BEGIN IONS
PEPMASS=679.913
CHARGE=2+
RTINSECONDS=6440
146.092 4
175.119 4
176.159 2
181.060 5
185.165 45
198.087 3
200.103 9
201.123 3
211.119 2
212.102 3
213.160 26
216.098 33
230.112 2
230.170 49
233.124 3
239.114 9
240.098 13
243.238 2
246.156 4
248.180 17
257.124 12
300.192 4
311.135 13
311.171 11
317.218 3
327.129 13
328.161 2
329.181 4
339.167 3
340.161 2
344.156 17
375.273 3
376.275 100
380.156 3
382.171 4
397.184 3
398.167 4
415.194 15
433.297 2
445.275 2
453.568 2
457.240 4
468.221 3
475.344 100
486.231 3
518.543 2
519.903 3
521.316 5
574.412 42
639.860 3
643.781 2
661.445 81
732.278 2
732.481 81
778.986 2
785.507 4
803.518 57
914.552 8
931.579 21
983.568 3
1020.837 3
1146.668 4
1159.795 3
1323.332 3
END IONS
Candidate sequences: {"VLSQQAASVVK(+229.16)": "99%"}
PTMs: a TMT 6/10/11-plex tag on K11
Formula: C57[13C]4H108N15[15N]O18
Calculated monoisotopic mass: 1357.8132 Da
Matched intensity: 83%
Bonds covered: 9 of 10
From protein: Adenylosuccinate lyase (ADSL, P30566)
Species: Homo sapiens
Precursor neutral mass: 1357.811 Da
Residues whose order the peaks leave open: V1-L2
Assignments:
y2 475.344
y1 376.275
y5 732.481
y4 661.445
y6 803.518
cleaved tag 230.170
a2 185.165
y3 574.412
internal SQ 216.098
b2 213.160
y7 931.579
internal SQQ 344.156
internal SQQA 415.194
internal QQ 257.124
internal LSQ-H2O 311.171
internal QA 200.103
y7-NH3 914.552
y8-H2O++ 521.316
internal LSQQ 457.240
y9 1146.668
internal LSQ 329.181
y6-H2O 785.507
b3 300.192
internal SQ-H2O 198.087
internal LS 201.123
internal AAS-H2O 212.102
internal AAS 230.112
internal QQA 328.161

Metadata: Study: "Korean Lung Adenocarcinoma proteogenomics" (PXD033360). The sample derives from Homo sapiens. Recorded for this sample: material: lung tissue; clinical group: never-smoker lung adenocarcinoma without EGFR or ALK alteration; extract: tryptic peptides, high-pH reversed-phase fraction, global proteome; fraction: 15. Peptides were generated by digestion with trypsin. Tandem mass spectra were obtained on Q Exactive by means of HCD fragmentation.